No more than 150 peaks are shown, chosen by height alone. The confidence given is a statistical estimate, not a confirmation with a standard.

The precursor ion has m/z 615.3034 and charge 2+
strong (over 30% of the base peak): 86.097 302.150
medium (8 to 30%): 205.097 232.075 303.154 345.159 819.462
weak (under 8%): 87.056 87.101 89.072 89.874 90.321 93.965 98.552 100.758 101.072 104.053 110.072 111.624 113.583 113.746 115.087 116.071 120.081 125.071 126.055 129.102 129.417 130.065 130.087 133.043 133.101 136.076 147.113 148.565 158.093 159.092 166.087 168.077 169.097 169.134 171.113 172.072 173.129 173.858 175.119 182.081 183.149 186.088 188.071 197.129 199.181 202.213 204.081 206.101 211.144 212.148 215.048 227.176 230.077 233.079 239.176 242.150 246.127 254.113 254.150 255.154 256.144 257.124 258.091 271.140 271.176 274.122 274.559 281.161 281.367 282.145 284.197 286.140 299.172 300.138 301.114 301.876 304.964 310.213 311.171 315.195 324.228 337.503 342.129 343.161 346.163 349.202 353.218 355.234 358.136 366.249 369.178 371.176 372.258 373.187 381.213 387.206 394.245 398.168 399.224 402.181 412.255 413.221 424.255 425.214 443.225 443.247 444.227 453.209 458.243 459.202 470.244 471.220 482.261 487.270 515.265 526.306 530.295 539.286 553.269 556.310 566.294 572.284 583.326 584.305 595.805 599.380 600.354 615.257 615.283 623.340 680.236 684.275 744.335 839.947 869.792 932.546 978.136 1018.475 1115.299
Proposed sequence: AC(cam)IIGLDGGAPW
Confidence in the match: 99%
Modified residues: carbamidomethylation on C2
Calculated monoisotopic mass: 1228.5910 Da
Error: +1.0 ppm
Backbone bonds with an ion: 7 of 11
Precursor neutral mass: 1228.592 Da
Termini: one end was not made by the enzyme
What each peak is:
imm(L/I) 86.097
imm(L/I) isotope 87.101
imm(C(cam)) 133.043
imm(W) 159.092
AP internal 169.097
IG internal 171.113
GGA internal 186.088
II-CO internal 199.181
a2 204.081
y1 205.097
y1 isotope 206.101
II internal 227.176
DGG internal 230.077
b2 232.075
b2 isotope 233.079
C(cam)I-CO internal 246.127
C(cam)I internal 274.122
IIG internal 284.197
GLD internal 286.140
DGGA internal 301.114
y2 302.150
y2 isotope 303.154
GLDG internal 343.161
b3 345.159
b3 isotope 346.163
y3 373.187
C(cam)II internal 387.206
IGLD internal 399.224
C(cam)IIG internal 444.227
b4 458.243
a5 487.270
b5 515.265

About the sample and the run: Cleaved with trypsin. Spectra from Q Exactive.